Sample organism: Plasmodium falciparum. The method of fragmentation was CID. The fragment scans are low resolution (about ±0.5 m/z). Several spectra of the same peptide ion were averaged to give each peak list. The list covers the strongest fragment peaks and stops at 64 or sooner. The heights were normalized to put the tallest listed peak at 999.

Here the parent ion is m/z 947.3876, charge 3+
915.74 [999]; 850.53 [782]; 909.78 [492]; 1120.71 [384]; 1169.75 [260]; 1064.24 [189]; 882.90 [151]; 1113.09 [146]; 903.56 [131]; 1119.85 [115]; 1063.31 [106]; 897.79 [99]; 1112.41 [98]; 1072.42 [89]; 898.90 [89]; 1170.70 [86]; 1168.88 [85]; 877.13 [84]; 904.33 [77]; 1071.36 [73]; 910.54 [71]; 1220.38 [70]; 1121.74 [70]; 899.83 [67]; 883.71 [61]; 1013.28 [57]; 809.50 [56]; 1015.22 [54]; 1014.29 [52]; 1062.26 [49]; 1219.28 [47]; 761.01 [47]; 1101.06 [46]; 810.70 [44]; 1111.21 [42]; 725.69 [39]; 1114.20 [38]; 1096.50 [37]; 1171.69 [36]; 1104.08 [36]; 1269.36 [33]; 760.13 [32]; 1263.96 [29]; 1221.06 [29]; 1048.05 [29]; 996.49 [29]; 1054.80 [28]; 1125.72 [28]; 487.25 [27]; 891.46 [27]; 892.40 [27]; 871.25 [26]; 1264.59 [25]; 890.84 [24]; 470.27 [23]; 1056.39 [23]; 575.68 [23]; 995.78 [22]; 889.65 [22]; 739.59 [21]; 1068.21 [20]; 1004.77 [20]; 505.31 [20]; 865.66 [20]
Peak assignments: y10 at 1264.59, y18(2+) at 1112.41, b5 at 505.31, b16(2+) at 903.56, y7-H2O at 850.53, y15-H3PO4(2+) at 890.84, y18-H3PO4(2+) at 1063.31, b5-H2O at 487.25, b20-H3PO4(2+) at 1120.71, b19(2+) or y19-H3PO4(2+) at 1119.85, y19(2+) or y20-H3PO4(2+) at 1168.88
Possible sequences:
  C(cam)GSTVITDQYVS(ph)GQDNS(ph)EHVVQEK (0.60)
  C(cam)GSTVIT(ph)DQYVSGQDNS(ph)EHVVQEK (0.15)
  C(cam)GSTVITDQY(ph)VSGQDNS(ph)EHVVQEK (0.05)
  C(cam)GS(ph)TVITDQYVSGQDNS(ph)EHVVQEK (0.05)
  anything else (0.15)
The fragments leave the site open.
Source protein: DNA/RNA-binding protein ALBA1 (ALBA1, Q8IAX8) | Species: Plasmodium falciparum